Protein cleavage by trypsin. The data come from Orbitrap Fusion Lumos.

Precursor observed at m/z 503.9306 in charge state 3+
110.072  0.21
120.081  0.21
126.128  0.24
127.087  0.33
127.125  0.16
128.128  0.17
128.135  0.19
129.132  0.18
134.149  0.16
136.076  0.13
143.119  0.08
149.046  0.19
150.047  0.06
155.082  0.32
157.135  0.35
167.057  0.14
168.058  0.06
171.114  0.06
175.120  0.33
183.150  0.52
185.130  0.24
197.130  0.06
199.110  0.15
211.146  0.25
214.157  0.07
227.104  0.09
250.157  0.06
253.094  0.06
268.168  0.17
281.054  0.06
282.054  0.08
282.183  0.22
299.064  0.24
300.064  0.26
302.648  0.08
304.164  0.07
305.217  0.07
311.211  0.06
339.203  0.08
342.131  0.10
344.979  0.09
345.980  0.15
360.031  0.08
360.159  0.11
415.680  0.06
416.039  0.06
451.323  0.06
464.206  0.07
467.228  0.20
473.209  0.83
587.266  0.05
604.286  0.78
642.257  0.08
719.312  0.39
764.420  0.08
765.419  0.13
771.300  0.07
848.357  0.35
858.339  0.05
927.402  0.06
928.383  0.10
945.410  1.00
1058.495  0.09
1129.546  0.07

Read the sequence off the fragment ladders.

The precursor ion (m/z 503.9306, charge 3+) has a neutral mass of 1508.770 Da.

y series from the C-terminal end, starting value H2O + H+ (19.018):
y1 175.120: +156.102 = R
y2 304.164: +129.044 = E
y3 467.228: +163.064 = Y
y4 604.286: +137.058 = H
y5 719.312: +115.026 = D
y6 848.357: +129.045 = E
y7 945.410: +97.053 = P
y8 1058.495: +113.085 = L/I
y9 1129.546: +71.051 = A
Remainder from the last y ion to MH+: 380.23 = an open gap

b series | from N-terminus | start H+ (1.007):
b2 171.114: +170.107 = tentatively A + V, or G + L/I, order unknown
b3 268.168: +97.054 = P

b 268.168 plus y 1129.546 differs from the neutral mass plus two protons by 113.07 = L/I

Combined: [gap 170.107]PLALPEDHYER. These steps give only the mass of each gap. L stands for leucine or isoleucine, which have the same mass.

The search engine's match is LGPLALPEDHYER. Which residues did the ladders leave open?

170.107 Da is LG, whose residues add up to 170.106.
Its calculated mass is 1508.762 Da, and the precursor gives 1508.770.

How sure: 99%
Peak assignments: 110.072 is imm. H, 127.087 is int. GP-CO, 136.076 is imm. Y, 143.119 is a2, 155.082 is int. GP, 157.135 is int. LA-CO, 171.114 is b2, 175.120 is y1, 183.150 is int. PL-CO, 185.130 is int. LA, 199.110 is int. PE-CO, 211.146 is int. PL, 227.104 is int. PE, 250.157 is b3-H2O, 253.094 is int. DH, 268.168 is b3, 282.183 is int. PLA, 302.648 is y4^2, 304.164 is y2, 339.203 is int. GPLA, 342.131 is int. PED, 360.159 is y5^2, 415.680 is y6-H2O^2, 464.206 is y7-H2O^2, 467.228 is y3, 473.209 is y7^2, 587.266 is y4-NH3, 604.286 is y4, 642.257 is int. PEDHY, 719.312 is y5, 771.300 is int. PEDHYE, 848.357 is y6, 927.402 is y7-H2O, 928.383 is y7-NH3, 945.410 is y7, 1058.495 is y8, 1129.546 is y9